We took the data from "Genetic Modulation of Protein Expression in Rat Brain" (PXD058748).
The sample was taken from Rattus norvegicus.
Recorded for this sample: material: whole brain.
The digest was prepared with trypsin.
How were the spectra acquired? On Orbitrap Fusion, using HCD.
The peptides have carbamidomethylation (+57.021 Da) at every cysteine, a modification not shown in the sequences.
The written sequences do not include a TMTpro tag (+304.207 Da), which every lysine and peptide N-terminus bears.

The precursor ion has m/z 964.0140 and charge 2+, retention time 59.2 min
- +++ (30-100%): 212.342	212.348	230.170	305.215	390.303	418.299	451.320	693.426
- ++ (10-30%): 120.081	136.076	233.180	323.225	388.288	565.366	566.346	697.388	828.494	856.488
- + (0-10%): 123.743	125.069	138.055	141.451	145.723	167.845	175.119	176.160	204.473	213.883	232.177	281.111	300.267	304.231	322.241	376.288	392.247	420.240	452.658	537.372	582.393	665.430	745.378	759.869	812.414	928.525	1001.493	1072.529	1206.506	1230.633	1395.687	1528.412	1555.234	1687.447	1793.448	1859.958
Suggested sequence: LFQYASTDMDK, probability 0.99
Calculated mass: 1926.0054 Da
Precursor error: +4.2 ppm
Explained intensity: 54%
Cleavages seen: 8 of 10
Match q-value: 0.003
Neutral mass: 1926.013 Da
Interpreted peaks: 451.320 = y1; 566.346 = y2; 697.388 = y3; 812.414 = y4; 418.299 = b1; 565.366 = b2; 693.426 = b3; 856.488 = b4; 1230.633 = b8; 390.303 = a1; 537.372 = a2; 665.430 = a3; 828.494 = a4; 120.081 = imm(F); 136.076 = imm(Y); 305.215 = tag ion